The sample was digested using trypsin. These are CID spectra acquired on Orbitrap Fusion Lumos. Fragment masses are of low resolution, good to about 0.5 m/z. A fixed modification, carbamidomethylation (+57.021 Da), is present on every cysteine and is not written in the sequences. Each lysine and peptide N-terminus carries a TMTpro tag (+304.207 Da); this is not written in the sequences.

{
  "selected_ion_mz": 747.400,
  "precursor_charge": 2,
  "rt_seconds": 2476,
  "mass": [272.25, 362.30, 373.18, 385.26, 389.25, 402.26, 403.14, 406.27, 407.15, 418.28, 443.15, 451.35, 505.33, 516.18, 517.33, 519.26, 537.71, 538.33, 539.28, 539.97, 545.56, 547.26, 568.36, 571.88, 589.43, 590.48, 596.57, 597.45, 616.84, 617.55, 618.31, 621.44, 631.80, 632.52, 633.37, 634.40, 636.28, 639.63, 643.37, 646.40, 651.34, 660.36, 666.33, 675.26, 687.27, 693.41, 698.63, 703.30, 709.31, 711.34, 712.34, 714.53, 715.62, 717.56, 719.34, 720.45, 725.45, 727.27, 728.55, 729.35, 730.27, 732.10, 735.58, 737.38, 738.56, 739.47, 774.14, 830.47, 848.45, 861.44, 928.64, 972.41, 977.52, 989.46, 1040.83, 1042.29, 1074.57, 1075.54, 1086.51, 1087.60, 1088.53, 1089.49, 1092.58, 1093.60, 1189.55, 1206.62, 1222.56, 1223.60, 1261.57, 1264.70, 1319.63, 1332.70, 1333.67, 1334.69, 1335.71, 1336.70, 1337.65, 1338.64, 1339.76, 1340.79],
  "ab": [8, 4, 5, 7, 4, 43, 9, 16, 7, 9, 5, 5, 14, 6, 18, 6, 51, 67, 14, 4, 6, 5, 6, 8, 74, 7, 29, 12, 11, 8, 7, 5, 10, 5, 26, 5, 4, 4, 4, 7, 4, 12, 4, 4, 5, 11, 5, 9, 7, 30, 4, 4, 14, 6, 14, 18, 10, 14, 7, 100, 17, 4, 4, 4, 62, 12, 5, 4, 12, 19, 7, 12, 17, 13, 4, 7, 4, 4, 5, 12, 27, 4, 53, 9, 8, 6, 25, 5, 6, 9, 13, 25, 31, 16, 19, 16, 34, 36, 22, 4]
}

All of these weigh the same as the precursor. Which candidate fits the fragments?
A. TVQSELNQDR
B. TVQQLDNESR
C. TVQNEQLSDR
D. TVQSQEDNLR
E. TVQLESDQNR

D

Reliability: 99%
Peaks accounted for: 385.26 y3-NH3; 402.26 y3; 403.14 y3 isotope; 406.27 b1; 505.33 b2; 517.33 y4; 633.37 b3; 634.40 b3 isotope; 646.40 y5; 720.45 b4; 738.56 parent-H2O^2+; 830.47 b5-H2O; 848.45 b5; 861.44 y7; 977.52 b6; 989.46 y8; 1074.57 b7-H2O; 1088.53 y9; 1089.49 y9 isotope; 1092.58 b7; 1093.60 b7 isotope; 1189.55 b8-NH3; 1206.62 b8; 1319.63 b9